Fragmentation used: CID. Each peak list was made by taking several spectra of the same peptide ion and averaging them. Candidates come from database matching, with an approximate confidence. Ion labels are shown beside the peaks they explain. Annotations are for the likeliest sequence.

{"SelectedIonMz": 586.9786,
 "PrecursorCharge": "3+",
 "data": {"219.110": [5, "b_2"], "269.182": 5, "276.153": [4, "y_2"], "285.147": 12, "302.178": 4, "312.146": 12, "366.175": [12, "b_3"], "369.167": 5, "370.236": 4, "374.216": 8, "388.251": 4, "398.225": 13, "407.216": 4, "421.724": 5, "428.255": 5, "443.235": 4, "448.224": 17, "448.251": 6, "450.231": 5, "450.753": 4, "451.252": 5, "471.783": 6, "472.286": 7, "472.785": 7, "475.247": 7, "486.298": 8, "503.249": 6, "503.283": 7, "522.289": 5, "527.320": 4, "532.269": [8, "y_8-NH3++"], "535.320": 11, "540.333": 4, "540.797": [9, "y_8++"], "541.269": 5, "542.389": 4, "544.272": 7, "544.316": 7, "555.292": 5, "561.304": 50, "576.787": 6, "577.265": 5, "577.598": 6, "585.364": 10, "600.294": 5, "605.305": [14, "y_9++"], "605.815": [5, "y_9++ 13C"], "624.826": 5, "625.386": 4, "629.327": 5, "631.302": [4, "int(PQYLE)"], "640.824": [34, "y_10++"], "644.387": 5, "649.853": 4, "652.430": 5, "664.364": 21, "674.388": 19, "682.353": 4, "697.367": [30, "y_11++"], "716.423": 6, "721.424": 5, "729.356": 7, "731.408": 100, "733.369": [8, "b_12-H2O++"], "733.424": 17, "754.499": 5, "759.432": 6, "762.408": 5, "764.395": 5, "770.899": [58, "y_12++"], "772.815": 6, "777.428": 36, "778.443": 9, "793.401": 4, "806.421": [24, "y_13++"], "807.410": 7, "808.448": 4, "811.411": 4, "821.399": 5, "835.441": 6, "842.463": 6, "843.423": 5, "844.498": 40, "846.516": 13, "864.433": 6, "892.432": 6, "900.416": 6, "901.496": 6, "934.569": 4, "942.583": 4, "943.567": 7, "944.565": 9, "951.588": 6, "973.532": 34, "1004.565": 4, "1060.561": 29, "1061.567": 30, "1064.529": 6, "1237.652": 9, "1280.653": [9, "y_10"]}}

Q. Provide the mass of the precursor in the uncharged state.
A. 1757.914 Da, obtained as 3 × (m/z − 1.00728).

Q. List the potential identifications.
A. FAFLAEFRPQYLEK, probability 99%

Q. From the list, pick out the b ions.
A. b2 and b3.

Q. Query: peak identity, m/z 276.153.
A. Ion: y_2. m/z: 276.153. Corresponds to the last 2 residues (EK), charge 1+.

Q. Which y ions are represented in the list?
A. y2, y8, y9, y10, y11, y12 and y13.